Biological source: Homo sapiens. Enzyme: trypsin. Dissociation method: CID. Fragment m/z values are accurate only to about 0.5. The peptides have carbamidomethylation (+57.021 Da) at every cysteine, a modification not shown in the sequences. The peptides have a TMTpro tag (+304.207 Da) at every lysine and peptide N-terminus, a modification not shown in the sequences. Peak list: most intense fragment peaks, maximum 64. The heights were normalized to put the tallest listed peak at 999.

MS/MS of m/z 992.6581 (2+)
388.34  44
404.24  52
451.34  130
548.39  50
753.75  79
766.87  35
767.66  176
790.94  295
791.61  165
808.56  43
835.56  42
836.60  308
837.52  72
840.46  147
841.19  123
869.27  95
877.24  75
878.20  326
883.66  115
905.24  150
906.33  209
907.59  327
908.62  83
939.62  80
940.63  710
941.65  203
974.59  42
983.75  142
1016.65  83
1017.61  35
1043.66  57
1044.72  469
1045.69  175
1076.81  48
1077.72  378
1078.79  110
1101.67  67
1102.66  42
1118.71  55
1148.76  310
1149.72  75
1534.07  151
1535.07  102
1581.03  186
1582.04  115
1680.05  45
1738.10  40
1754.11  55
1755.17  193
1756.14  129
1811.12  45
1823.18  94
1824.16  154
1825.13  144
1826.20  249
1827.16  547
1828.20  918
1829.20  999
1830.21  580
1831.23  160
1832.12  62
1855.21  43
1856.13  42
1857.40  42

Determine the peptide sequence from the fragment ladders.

Neutral precursor mass: 1983.302 Da, from m/z 992.6581 at charge 2+.

Starting from water plus a proton (19.018), the y series reads from the C-terminus:
y1 451.34: +432.32 = K(+304.21)
y2 883.66: +432.32 = K(+304.21)
y3 940.63: +56.97 = G
y4 1077.72: +137.09 = H
y5 1148.76: +71.04 = A
y6 1581.03: +432.27 = K(+304.21)
MH+ minus the last y ion: 403.28 = V with the terminal +304.21

b-ion series, N-terminus onward, starting at 1.007 (a proton):
b1 404.24: +403.23 = V with the terminal +304.21
b2 836.60: +432.36 = K(+304.21)
b3 907.59: +70.99 = A
b4 1044.72: +137.13 = H
b5 1101.67: +56.95 = G
b6 1534.07: +432.40 = K(+304.21)
How far from the last b ion to MH+ minus water? 432.23 = K(+304.21)

VKAHGKK is the matched peptide, and its calculated mass is 1983.310 Da.

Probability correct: 0.99
Peak assignments:
451.34  y(1)
883.66  y(2)
940.63  y(3)
1077.72  y(4)
1148.76  y(5)
1581.03  y(6)
790.94  y(6)(2+)
404.24  b(1)
836.60  b(2)
907.59  b(3)
1044.72  b(4)
1101.67  b(5)
1534.07  b(6)
767.66  b(6)(2+)
808.56  a(2)
983.75  prec-H2O(2+)
837.52  b(2) isotope
908.62  b(3) isotope
941.65  y(3) isotope
1045.69  b(4) isotope
1078.79  y(4) isotope
1102.66  b(5) isotope
1149.72  y(5) isotope
1535.07  b(6) isotope
1582.04  y(6) isotope